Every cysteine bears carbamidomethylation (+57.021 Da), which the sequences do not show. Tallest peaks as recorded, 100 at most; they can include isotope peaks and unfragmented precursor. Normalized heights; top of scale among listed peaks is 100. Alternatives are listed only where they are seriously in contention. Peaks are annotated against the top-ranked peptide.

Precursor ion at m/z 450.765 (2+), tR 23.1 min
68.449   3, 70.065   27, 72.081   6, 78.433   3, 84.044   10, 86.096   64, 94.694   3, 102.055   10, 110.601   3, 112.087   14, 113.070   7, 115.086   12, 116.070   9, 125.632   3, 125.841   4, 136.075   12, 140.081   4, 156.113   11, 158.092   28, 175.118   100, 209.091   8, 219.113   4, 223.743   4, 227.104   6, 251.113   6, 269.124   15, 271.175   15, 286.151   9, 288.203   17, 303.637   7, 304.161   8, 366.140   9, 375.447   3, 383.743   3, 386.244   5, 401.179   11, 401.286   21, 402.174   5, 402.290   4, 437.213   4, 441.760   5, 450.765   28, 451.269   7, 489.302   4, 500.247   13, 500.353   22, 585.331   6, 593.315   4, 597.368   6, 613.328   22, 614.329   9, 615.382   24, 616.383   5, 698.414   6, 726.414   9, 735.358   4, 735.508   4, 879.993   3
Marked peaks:
- y1, 175.118
- y2, 288.203
- y3, 401.286
- y4, 500.353
- y5, 615.382
- y6++, 386.244
- b2, 286.151
- b3, 401.179
- b4, 500.247
- b5, 613.328
- b6, 726.414
- y1-NH3, 158.092
- y2-NH3, 271.175
- y5-H2O, 597.368
- b2-NH3, 269.124
- a1, 102.055
- a5, 585.331
- a6, 698.414
- precursor-H2O++, 441.760
- precursor++, 450.765
- imm V, 72.081
- imm E-H2O, 84.044
- imm L/I, 86.096
- imm R-NH3, 112.087
- y3 isotope, 402.290
- precursor++ isotope, 451.269
- b5 isotope, 614.329
- y5 isotope, 616.383
First choice: ERDVILR
Estimated probability: 0.99
Other possibilities: none
Modified residues: none | Formula: C38H69N13O12 | Calculated monoisotopic mass: 899.5189 Da | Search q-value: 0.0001 | Taxon: Homo sapiens | Observed mass: 899.515 Da | Residues whose order the peaks leave open: none

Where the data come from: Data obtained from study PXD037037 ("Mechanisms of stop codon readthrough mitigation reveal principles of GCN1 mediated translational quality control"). The study covers Caenorhabditis elegans and Homo sapiens. The digest was prepared with trypsin. Instrument = Q Exactive HF; fragmentation = HCD.